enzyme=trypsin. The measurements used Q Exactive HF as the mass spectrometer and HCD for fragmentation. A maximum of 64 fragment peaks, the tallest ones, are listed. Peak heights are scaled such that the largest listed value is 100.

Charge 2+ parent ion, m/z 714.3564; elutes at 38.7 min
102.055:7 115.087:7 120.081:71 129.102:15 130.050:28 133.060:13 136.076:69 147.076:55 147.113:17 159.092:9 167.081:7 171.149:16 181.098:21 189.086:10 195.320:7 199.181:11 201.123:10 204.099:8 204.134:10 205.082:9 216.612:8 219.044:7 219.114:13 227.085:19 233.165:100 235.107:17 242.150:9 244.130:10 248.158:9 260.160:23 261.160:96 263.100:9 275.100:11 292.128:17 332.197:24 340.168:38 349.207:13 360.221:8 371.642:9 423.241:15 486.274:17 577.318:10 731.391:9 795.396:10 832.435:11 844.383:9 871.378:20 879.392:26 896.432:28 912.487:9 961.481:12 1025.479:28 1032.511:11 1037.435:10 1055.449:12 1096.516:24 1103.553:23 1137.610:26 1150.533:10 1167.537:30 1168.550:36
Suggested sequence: LFAAETAM[Oxidation]EVTTK
Chance of being right: 0.99
Monoisotopic mass: 1426.7014 Da
Explained intensity: 43%
Bonds covered: 9 of 12
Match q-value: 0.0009
Observed mass: 1426.698 Da
Order taken from the database: L1-F2, A7-M8, E9-V10
Annotated peaks: 147.11 is y1, 248.16 is y2, 349.21 is y3, 577.32 is y5, 795.40 is y7, 896.43 is y8, 1025.48 is y9, 1096.52 is y10, 261.16 is b2, 332.20 is b3, 129.10 is y1-18, 731.39 is y7-64, 832.44 is y8-64, 961.48 is y9-64, 1032.51 is y10-64, 1103.55 is y11-64, 1150.53 is y11-17, 233.17 is a2, 102.06 is imm. E, 120.08 is imm. F